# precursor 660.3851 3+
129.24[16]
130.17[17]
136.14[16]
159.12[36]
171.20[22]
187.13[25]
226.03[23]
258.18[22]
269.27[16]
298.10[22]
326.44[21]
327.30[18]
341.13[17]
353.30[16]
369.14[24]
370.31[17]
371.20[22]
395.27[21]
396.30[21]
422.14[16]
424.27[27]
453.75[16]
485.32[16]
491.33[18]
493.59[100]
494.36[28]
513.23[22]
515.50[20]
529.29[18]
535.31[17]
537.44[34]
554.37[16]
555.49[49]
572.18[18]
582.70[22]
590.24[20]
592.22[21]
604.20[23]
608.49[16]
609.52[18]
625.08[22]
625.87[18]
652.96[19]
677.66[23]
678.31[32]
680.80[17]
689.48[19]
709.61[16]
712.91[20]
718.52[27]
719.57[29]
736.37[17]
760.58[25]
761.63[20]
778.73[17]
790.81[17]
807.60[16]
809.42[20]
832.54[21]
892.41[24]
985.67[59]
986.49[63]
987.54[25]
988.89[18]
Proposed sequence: SVLAALAPSLAPGAAVVLC[Carbamidomethyl]AK, 0.99
Modifications: carbamidomethylation on C19; Formula: C89H155N23O25S; Theoretical neutral mass: 1978.1285 Da; Error: +2.5 ppm; Matched intensity: 31%; Backbone bonds with an ion: 7 of 20; Protein: Glycerol-3-phosphate dehydrogenase [NAD(P)+] (gpsA, A0AAX3WHC7); Taxon: Methylorubrum extorquens; Measured neutral mass: 1978.133 Da; Order not shown by the fragments: S1-V2, L3-L6, P8-A11, P12-A14, L18-K21
Fragment assignments: 129.24 [y1-H2O]; 130.17 [y1-NH3]; 159.12 [a2]; 187.13 [b2]; 353.30 [b4-H2O]; 491.33 [y4]; 493.59 [y10²⁺]; 537.44 [b6-H2O or b12-H2O²⁺]; 555.49 [b6]; 608.49 [b7-H2O]; 677.66 [y14²⁺]; 689.48 [y6]; 712.91 [y15²⁺]; 760.58 [y7]; 985.67 [y10]

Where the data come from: The sample was prepared from Methylorubrum extorquens PA1. Experimental condition: strain: PA1; material: bacterial cells. The protein sample was treated with trypsin for digestion. MS2 spectra: HCD, acquired on Orbitrap Fusion. Fragments were measured at unit resolution, so match them within 0.5 m/z.